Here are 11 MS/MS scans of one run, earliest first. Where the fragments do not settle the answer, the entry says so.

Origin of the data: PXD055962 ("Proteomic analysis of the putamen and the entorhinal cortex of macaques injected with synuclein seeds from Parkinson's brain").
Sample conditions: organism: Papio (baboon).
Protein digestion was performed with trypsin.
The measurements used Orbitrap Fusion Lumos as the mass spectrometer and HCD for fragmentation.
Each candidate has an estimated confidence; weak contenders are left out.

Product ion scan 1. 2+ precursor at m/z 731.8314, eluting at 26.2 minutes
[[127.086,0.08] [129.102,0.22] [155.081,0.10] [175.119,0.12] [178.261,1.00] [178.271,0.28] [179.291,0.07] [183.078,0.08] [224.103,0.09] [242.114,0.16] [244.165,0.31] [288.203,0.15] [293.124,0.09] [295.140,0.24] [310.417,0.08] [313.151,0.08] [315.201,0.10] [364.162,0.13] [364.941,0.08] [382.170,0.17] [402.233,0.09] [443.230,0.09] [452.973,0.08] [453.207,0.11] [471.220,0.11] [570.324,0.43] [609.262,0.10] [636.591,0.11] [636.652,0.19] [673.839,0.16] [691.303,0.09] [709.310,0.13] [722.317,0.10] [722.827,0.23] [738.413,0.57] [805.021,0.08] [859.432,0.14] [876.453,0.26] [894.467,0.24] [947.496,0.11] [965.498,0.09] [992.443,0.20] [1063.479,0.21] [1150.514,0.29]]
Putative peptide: GPSASAS[+79.9663]SPAPASAPK
Confidence in the match: 55%
Also possible: GPSASASS[+79.9663]PAPASAPK 45%
The doubt is over which residue is modified.
Interpreted peaks under the best match:
244.165: y2
315.201: y3
402.233: y4
570.324: y6
738.413: y8
992.443: y10
1063.479: y11
1150.514: y12
155.081: b2
242.114: b3
313.151: b4
471.220: b6
129.102: y1-H2O
894.467: y10-H3PO4
965.498: y11-H3PO4
224.103: b3-H2O
295.140: b4-H2O
382.170: b5-H2O
453.207: b6-H2O
127.086: a2
722.827: parent-H2O++

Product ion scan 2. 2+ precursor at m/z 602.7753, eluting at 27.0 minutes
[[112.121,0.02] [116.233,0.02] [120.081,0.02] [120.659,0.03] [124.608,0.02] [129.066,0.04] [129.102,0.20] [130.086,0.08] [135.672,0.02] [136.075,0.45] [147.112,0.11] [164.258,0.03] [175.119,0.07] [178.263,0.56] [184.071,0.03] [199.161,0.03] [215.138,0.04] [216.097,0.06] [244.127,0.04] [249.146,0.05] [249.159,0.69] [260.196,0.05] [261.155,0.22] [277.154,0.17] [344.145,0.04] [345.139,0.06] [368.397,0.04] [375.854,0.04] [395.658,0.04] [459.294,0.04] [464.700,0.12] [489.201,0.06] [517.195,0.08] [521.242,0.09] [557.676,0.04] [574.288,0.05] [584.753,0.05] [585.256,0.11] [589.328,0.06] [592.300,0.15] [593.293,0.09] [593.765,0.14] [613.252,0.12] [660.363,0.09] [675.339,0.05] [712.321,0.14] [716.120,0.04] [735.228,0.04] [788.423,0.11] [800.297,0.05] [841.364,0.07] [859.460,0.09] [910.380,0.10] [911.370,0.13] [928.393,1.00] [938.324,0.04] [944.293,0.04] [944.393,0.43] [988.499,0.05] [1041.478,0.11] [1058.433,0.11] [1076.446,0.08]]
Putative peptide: YLSEVASGDNK + a sodium ion in place of a proton (+21.982 Da) (site open)
Confidence in the match: 90%
Interpreted peaks:
147.112: y1
261.155: y2
613.252: y6
712.321: y7
841.364: y8
928.393: y9
464.700: y9++
1041.478: y10
521.242: y10++
277.154: b2
592.300: b5
944.393: b9
1058.433: b10
129.102: y1-H2O
130.086: y1-NH3
244.127: y2-NH3
910.380: y9-H2O
911.370: y9-NH3
574.288: b5-H2O
249.159: a2
593.765: parent-H2O++
216.097: ASG internal
136.075: Imm-Y

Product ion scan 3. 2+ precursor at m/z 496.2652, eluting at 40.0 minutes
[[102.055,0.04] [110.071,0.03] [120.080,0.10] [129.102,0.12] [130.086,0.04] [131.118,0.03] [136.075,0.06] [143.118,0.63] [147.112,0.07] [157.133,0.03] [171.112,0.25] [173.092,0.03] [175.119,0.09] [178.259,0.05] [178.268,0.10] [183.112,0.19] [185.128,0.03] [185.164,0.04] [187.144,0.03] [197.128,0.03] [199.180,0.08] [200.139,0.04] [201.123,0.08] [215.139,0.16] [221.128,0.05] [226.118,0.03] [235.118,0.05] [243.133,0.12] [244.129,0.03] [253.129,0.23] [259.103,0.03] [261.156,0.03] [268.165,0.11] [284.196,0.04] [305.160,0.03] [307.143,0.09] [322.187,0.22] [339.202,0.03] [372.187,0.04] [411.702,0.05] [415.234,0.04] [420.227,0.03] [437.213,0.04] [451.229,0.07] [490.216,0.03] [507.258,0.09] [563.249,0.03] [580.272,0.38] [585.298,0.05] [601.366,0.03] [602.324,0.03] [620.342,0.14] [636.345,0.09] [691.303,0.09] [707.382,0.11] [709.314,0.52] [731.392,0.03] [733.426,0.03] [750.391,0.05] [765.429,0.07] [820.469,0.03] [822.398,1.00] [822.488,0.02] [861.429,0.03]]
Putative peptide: GSNLLSIC[+57.0215]K
Confidence in the match: 90%
Interpreted peaks:
147.112: y1
307.143: y2
420.227: y3
507.258: y4
620.342: y5
733.426: y6
259.103: b3
372.187: b4
129.102: y1-H2O
130.086: y1-NH3
415.234: y7-H2O++

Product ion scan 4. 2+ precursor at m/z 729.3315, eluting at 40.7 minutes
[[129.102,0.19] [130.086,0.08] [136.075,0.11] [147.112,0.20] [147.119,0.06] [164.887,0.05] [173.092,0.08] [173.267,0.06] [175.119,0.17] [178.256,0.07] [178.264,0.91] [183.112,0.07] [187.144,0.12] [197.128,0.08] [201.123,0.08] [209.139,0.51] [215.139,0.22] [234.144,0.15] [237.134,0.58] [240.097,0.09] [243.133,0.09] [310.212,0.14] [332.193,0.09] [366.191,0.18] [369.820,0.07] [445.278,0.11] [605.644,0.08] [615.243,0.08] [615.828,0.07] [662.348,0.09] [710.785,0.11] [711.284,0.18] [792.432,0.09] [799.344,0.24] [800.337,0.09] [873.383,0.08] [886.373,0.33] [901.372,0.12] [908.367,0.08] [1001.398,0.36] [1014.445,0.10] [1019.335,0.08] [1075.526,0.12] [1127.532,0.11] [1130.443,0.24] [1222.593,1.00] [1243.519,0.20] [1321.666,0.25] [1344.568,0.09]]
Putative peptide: LTLEDSGTYE[+14.0157]C[+57.0215]R
Confidence in the match: 85%
Interpreted peaks:
175.119: y1
799.344: y6
886.373: y7
1001.398: y8
1130.443: y9
1243.519: y10
1344.568: y11
215.139: b2
197.128: b2-H2O
310.212: b3-H2O
187.144: a2
136.075: Imm-Y

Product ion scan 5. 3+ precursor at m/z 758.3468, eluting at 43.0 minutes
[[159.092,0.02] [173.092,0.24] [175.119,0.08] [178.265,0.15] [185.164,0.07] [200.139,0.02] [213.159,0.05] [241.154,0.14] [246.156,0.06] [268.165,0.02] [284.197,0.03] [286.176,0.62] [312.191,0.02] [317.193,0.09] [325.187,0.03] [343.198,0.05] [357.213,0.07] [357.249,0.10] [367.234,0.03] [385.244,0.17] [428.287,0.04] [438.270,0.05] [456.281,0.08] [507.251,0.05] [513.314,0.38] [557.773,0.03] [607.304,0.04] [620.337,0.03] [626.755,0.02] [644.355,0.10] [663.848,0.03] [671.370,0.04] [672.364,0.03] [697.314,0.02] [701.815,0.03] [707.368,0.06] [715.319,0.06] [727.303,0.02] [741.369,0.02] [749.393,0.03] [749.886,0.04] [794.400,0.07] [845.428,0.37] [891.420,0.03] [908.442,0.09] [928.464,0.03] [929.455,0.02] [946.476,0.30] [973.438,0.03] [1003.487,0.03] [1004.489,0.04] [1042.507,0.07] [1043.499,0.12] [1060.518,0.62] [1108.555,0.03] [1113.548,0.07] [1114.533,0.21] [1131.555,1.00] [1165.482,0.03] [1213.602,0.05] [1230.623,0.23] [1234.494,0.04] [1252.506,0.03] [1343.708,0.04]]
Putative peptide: GVSGDRDEN[+0.9840]SFSLNSSISSSAR
Confidence in the match: 75%
Interpreted peaks:
175.119: y1
246.156: y2
507.251: y5
620.337: y6
707.368: y7
794.400: y8
908.442: y9
1108.555: y11
1165.482: b11
1252.506: b12
626.755: b12++
891.420: y9-NH3
1234.494: b12-H2O

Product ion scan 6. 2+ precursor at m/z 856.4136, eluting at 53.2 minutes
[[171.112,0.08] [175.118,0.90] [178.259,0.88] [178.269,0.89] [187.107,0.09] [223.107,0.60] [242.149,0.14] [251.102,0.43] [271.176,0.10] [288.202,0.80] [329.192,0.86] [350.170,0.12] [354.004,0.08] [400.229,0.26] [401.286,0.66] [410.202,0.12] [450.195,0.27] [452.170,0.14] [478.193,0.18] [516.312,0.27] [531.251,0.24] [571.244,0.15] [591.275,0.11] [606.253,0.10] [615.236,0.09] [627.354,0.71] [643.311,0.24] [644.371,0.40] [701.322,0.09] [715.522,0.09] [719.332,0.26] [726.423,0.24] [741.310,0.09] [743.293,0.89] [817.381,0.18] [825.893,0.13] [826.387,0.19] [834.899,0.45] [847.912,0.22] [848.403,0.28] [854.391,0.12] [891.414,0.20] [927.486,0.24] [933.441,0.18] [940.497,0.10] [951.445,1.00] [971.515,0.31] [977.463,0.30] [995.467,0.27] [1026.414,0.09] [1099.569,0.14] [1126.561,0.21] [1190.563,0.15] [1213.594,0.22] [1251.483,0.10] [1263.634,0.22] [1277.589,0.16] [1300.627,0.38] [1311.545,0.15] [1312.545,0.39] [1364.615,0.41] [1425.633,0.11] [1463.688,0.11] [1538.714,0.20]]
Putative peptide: IGAADYQPTEQDILR and a sodium ion in place of a proton (+21.982 Da), position not fixed by the fragments
Confidence in the match: 90%
Interpreted peaks:
175.118: y1
288.202: y2
401.286: y3
516.312: y4
644.371: y5
971.515: y8
1099.569: y9
171.112: b2
242.149: b3
450.195: b5
741.310: b7
1311.545: b12
271.176: y2-NH3

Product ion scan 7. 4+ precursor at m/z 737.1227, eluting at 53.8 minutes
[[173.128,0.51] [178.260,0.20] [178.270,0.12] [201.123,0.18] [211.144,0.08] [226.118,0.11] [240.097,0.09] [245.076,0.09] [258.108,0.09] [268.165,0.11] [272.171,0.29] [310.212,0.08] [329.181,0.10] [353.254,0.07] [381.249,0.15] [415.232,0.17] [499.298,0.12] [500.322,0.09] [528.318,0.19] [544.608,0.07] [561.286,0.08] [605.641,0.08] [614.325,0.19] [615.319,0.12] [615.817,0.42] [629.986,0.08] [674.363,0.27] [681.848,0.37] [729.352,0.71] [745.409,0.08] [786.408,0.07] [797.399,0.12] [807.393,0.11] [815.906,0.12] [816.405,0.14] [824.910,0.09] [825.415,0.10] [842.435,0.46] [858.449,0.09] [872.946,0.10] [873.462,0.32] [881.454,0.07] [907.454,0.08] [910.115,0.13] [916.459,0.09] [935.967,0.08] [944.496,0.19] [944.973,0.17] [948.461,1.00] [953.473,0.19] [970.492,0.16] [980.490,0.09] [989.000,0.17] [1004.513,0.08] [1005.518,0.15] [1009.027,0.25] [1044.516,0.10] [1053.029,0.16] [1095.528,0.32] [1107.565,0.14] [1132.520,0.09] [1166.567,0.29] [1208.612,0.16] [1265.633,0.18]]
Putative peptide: SLQEVDEQPQHPLHVTYAGAALDELGK
Confidence in the match: 90%
Interpreted peaks:
561.286: y5
674.363: y6
745.409: y7
873.462: y9
944.496: y10
1107.565: y11
1208.612: y12
1009.027: y19++
953.473: y26+++
201.123: b2
329.181: b3
173.128: a2

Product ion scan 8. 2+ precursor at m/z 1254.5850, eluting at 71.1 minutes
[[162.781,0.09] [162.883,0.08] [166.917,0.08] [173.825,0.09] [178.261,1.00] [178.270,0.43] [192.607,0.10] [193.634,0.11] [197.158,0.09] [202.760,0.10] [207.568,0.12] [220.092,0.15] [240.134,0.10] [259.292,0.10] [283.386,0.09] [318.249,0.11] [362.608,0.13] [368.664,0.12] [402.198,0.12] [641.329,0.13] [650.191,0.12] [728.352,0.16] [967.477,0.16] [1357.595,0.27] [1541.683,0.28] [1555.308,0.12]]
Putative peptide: SSGVAPAASPAAPSPGSSGGGGFFSSLSN
Confidence in the match: 60%
Interpreted peaks:
220.092: y2
1357.595: y15
1541.683: y17
402.198: b5
641.329: b8
728.352: b9
967.477: b12
240.134: APA internal

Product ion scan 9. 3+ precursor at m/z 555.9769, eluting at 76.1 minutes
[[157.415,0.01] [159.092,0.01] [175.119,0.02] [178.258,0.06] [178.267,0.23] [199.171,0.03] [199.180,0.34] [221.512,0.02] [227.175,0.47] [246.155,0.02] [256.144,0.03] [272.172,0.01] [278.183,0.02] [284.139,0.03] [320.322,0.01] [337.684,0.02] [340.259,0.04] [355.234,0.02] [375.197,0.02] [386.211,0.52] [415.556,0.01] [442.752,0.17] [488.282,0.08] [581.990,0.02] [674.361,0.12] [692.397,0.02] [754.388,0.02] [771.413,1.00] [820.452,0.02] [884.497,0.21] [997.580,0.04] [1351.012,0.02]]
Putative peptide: LLQAC[+57.0215]K[+57.0215]LLYM[+15.9949]ALR
Confidence in the match: 45%
Interpreted peaks:
175.119: y1
227.175: b2
355.234: b3
771.413: b6
386.211: b6++
884.497: b7
442.752: b7++
997.580: b8
754.388: b6-NH3
199.180: a2

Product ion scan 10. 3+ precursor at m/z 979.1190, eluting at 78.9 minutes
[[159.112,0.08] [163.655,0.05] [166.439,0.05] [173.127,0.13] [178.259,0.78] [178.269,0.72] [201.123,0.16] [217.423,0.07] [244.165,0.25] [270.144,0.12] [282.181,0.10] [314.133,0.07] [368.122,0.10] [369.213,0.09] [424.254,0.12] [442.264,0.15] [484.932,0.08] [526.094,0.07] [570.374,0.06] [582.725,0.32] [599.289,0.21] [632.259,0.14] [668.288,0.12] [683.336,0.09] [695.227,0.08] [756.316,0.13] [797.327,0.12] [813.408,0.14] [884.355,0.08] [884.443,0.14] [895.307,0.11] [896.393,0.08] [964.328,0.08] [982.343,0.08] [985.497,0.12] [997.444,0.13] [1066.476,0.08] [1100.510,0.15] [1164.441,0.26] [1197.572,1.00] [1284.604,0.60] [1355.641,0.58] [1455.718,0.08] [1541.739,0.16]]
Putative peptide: SLS[+79.9663]PDDAESLSVLSVASPDTANQEPTPK
Confidence in the match: 98%
Interpreted peaks:
244.165: y2
442.264: y4
813.408: y7
884.443: y8
985.497: y9
1100.510: y10
1197.572: y11
599.289: y11++
1284.604: y12
1355.641: y13
1541.739: y15
201.123: b2
368.122: b3
695.227: b6
895.307: b8
982.343: b9
424.254: y4-H2O
270.144: b3-H3PO4
668.288: b7-H3PO4
797.327: b8-H3PO4
884.355: b9-H3PO4
964.328: b9-H2O
997.444: b10-H3PO4
1164.441: b11-H2O
173.127: a2
314.133: PDT internal

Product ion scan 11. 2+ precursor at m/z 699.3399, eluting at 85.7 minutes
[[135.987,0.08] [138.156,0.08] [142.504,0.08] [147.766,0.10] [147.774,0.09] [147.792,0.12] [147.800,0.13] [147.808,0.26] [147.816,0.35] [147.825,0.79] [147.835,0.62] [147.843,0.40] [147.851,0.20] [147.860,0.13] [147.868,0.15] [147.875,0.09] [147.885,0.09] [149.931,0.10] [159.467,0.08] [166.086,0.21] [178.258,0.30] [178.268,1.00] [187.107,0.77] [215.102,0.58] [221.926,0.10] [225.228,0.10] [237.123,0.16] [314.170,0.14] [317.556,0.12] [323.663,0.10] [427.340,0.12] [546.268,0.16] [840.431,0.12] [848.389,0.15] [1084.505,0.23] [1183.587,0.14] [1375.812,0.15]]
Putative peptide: DVVFDYLHATAF
Confidence in the match: 85%
Interpreted peaks:
166.086: y1
237.123: y2
546.268: y5
1084.505: y9
215.102: b2
314.170: b3
187.107: a2